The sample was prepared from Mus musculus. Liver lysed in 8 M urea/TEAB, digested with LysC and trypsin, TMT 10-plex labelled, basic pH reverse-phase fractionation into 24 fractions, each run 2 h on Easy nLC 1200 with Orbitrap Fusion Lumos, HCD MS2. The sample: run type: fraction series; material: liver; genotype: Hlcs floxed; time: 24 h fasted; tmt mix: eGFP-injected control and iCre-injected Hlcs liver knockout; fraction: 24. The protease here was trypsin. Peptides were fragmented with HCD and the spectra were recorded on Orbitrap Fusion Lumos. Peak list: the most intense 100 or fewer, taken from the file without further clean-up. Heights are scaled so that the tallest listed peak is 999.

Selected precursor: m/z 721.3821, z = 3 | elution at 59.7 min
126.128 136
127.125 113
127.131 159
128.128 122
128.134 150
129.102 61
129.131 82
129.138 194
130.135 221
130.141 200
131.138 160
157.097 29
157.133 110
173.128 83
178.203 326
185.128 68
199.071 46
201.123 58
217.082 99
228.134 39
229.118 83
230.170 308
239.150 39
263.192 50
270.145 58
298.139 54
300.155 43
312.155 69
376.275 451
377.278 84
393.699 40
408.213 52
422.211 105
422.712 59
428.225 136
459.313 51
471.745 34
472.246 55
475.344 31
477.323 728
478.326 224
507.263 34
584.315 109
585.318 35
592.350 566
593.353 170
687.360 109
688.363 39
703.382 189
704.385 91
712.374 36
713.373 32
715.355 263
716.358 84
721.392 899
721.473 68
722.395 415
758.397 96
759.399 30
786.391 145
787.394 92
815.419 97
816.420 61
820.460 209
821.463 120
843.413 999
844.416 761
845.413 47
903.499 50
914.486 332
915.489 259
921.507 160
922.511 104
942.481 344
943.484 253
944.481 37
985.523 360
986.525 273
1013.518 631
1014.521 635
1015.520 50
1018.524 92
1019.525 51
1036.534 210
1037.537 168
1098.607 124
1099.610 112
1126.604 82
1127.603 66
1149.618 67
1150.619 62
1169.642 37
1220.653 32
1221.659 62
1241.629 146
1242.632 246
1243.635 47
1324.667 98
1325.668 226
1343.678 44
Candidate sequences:
1. VRGDVGMAGVAIDTVEDTK(+229.16), confident
Modified residues: a TMT 6/10/11-plex tag on K19
Formula: C88[13C]4H157N24[15N]O32S
Monoisotopic mass: 2161.1252 Da
Precursor error: -0.3 ppm
Bonds covered: 14 of 18
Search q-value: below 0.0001
Organism: Mus musculus
Precursor neutral mass: 2161.124 Da
Stretches of unproven order: R2-D4, V5-G6, V15-E16
Ion assignments: reporter ion at 126.13; reporter ion at 127.13; reporter ion at 127.13; reporter ion at 128.13; reporter ion at 128.13; VG-CO internal at 129.10; reporter ion at 129.13; reporter ion at 129.14; reporter ion at 130.14; reporter ion at 130.14; reporter ion at 131.14; VG internal at 157.10; AI-CO internal at 157.13; TV-CO internal at 173.13; AI internal at 185.13; DT-H2O internal at 199.07; TV internal at 201.12; DT internal at 217.08; AGV internal at 228.13; ID internal at 229.12; whole tag at 230.17; b2-NH3 at 239.15; AID internal at 300.16; y1 at 376.28; y1 isotope at 377.28; b8²⁺ at 393.70; b9²⁺ at 422.21; b9²⁺ isotope at 422.71; b4 at 428.23; y2-H2O at 459.31; b10²⁺ at 471.75; y2 at 477.32; y2 isotope at 478.33; b11²⁺ at 507.26; b6 at 584.32; b6 isotope at 585.32; y3 at 592.35; y3 isotope at 593.35; a7 at 687.36; y18³⁺ at 688.36; y4-H2O at 703.38; y4-H2O isotope at 704.39; b15-H2O²⁺ at 712.37; b7 at 715.36; b7 isotope at 716.36; a8 at 758.40; a8 isotope at 759.40; b8 at 786.39; b8 isotope at 787.39; a9 at 815.42; a9 isotope at 816.42; y5 at 820.46; y5 isotope at 821.46; b9 at 843.41; b9 isotope at 844.42; b9 2nd isotope at 845.41; y6-H2O at 903.50; a10 at 914.49; a10 isotope at 915.49; y6 at 921.51; y6 isotope at 922.51; b10 at 942.48; b10 isotope at 943.48; b10 2nd isotope at 944.48; a11 at 985.52; a11 isotope at 986.53; b11 at 1013.52; b11 isotope at 1014.52; b11 2nd isotope at 1015.52; y7-H2O at 1018.52; y7-H2O isotope at 1019.53; y7 at 1036.53; y7 isotope at 1037.54; a12 at 1098.61; a12 isotope at 1099.61; b12 at 1126.60; b12 isotope at 1127.60; y8 at 1149.62; y8 isotope at 1150.62; y9 at 1220.65; b13 at 1241.63; b14-H2O at 1324.67